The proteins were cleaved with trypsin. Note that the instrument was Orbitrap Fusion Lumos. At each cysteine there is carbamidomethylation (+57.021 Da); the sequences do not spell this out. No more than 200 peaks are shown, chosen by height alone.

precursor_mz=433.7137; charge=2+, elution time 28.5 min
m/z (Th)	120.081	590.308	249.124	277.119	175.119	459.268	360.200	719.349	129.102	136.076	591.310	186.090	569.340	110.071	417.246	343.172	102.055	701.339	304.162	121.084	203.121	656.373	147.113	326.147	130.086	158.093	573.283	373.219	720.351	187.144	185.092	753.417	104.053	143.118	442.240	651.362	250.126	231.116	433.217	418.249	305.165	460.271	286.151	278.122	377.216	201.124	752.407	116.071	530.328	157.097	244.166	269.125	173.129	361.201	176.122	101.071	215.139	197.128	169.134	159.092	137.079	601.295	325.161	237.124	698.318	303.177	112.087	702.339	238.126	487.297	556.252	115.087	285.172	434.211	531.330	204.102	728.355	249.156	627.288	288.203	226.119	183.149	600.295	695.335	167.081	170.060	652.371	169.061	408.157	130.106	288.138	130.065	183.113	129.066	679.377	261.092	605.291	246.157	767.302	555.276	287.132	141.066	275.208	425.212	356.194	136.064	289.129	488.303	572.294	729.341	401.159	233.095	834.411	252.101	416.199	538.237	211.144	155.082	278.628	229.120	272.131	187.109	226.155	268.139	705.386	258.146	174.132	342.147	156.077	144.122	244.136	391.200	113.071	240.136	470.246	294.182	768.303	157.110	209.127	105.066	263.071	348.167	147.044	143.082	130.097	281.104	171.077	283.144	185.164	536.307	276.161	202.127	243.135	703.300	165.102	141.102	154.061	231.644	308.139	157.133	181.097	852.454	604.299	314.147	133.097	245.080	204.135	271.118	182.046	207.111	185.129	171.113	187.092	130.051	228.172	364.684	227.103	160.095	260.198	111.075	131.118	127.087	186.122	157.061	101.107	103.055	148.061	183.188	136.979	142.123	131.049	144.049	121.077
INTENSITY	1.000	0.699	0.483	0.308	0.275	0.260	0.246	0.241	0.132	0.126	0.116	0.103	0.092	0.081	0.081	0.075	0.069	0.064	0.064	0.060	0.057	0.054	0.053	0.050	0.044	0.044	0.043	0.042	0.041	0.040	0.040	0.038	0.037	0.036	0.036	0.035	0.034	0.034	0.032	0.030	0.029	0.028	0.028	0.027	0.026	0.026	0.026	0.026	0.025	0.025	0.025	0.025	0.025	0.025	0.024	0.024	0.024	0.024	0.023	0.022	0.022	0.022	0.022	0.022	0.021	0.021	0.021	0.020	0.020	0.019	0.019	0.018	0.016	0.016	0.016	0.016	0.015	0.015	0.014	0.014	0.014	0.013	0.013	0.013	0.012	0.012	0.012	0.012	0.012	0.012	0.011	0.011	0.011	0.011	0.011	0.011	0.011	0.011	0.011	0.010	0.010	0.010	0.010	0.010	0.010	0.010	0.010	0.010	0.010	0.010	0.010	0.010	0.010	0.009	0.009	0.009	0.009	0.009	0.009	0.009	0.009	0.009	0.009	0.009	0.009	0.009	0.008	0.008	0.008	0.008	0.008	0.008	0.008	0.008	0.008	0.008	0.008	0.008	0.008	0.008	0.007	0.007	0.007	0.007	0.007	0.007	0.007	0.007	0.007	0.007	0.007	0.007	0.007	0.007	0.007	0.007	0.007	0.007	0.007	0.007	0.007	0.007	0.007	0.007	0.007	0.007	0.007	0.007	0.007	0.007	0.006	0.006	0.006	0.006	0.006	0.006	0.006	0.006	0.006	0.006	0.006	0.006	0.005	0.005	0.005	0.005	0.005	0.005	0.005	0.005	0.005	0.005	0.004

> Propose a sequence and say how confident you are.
{"FEMVGQR": "99%"}

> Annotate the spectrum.
| m/z | ion |
|---|---|
| 120.081 | F immonium |
| 590.308 | y5 |
| 249.124 | a2 |
| 277.119 | b2 |
| 175.119 | y1 |
| 459.268 | y4 |
| 360.200 | y3 |
| 719.349 | y6 |
| 129.102 | VG-28 internal |
| 591.310 | y5 iso1 |
| 343.172 | y3-17 |
| 102.055 | E immonium |
| 701.339 | y6-18 |
| 121.084 | F immonium iso1 |
| 203.121 | MV-28 internal |
| 158.093 | y1-17 |
| 573.283 | y5-17 |
| 720.351 | y6 iso1 |
| 104.053 | M immonium |
| 442.240 | y4-17 |
| 250.126 | a2 iso1 |
| 231.116 | MV internal |
| 460.271 | y4 iso1 |
| 286.151 | y2-17 |
| 278.122 | b2 iso1 |
| 157.097 | VG internal |
| 361.201 | y3 iso1 |
| 176.122 | y1 iso1 |
| 101.071 | Q immonium |
| 303.177 | y2 |
| 112.087 | R-17 immonium |
| 702.339 | y6-18 iso1 |
| 408.157 | b3 |
| 288.138 | MVG internal |
| 261.092 | EM internal |
| 233.095 | EM-28 internal |
| 416.199 | MVGQ internal |
| 157.110 | y1-18 |

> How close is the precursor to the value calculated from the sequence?
A theoretical m/z of 433.7131 puts the error at +1.4 ppm.

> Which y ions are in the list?
y1, y2, y3, y4, y5 and y6.

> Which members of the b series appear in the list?
b2 and b3.

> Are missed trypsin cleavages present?
No missed sites.